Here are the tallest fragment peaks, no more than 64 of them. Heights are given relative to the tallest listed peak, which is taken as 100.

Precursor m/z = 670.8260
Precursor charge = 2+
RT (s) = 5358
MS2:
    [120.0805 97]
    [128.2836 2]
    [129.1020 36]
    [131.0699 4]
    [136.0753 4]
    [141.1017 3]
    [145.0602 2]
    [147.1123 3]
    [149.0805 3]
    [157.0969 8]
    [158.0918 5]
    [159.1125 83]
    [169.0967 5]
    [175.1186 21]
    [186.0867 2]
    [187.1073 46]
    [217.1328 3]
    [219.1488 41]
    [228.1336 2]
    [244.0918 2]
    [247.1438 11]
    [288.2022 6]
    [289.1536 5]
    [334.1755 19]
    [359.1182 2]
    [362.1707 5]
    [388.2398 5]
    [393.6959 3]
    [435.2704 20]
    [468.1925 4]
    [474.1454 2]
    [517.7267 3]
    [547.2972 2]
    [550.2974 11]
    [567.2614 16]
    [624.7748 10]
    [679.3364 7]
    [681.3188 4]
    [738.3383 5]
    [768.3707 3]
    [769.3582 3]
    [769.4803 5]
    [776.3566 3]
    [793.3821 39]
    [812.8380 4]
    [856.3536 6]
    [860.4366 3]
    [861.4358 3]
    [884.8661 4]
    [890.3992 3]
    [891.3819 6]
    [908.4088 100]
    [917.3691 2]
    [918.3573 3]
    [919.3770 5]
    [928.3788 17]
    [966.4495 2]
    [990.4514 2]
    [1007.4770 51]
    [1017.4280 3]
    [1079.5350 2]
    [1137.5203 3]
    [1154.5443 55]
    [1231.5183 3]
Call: SVFVDNEDFLR
Assignment confidence: near certain, 99%
Mods: none | Formula: C60H89N15O20 | Calculated mass: 1339.6408 Da | Explained intensity: 76% | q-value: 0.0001 | Taxon: Marchantia polymorpha | Residues whose order the peaks leave open: S1-V2
Ions assigned:
175.1186 → y1
288.2022 → y2
435.2704 → y3
550.2974 → y4
679.3364 → y5
793.3821 → y6
908.4088 → y7
1007.4770 → y8
1154.5443 → y9
187.1073 → b2
334.1755 → b3
158.0918 → y1-17
776.3566 → y6-17
890.3992 → y7-18
891.3819 → y7-17
990.4514 → y8-17
1137.5203 → y9-17
169.0967 → b2-18
159.1125 → a2
219.1488 → int(VF-28)
244.0918 → int(NE)
247.1438 → int(VF)
359.1182 → int(DNE)
362.1707 → int(FVD)
474.1454 → int(DNED)
120.0805 → immonium F

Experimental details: Organism: Marchantia polymorpha. The sample was digested using trypsin. Instrument used: Orbitrap Exploris 480. Fragmentation used: HCD.